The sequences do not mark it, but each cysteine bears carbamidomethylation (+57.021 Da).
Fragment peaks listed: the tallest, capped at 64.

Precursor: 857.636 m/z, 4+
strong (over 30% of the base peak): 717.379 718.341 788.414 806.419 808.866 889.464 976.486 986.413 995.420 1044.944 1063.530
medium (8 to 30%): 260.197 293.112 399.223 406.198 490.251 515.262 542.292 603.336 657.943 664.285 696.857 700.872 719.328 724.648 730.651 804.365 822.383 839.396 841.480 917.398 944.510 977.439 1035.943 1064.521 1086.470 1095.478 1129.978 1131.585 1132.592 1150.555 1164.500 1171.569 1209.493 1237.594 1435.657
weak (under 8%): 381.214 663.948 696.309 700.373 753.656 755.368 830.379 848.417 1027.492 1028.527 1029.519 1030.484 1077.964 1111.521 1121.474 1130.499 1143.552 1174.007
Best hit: EQHQHSDLDSNQTHSSGTVTSSSSTANIDDLK at M+1 [0.90]
Molecular formula: C136H216N44O60
Calculated monoisotopic mass: 3425.5203 Da
Share of listed intensity explained: 45%
Species: Homo sapiens
Observed mass: 3426.515 Da (M+1 peak)
Labelled peaks: 260.197 (y2+), 490.251 (y4+), 603.336 (y5+), 663.948 (b18+++), 664.285 (b18+++ 13C), 717.379 (y6+), 730.651 (b20+++), 788.414 (y7+), 889.464 (y8+), 976.486 (y9+), 986.413 (b18-H2O++), 995.420 (b18++), 1035.943 (b19-H2O++), 1044.944 (b19++), 1063.530 (y10+), 1086.470 (b20-H2O++), 1095.478 (b20++), 1129.978 (b21-H2O++), 1150.555 (y11+), 1174.007 (b22-NH3++), 1237.594 (y12+)

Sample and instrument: organism=Homo sapiens. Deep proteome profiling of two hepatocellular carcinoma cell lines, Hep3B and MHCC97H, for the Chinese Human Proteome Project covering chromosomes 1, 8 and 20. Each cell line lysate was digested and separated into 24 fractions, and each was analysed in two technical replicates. Sample conditions: run type: fraction series; strain: MHCC97H; material: cells; health: hepatocellular carcinoma; method: Q Exactive, data-dependent LC-MS/MS; fraction: fraction 19. MS2 fragmentation method: HCD.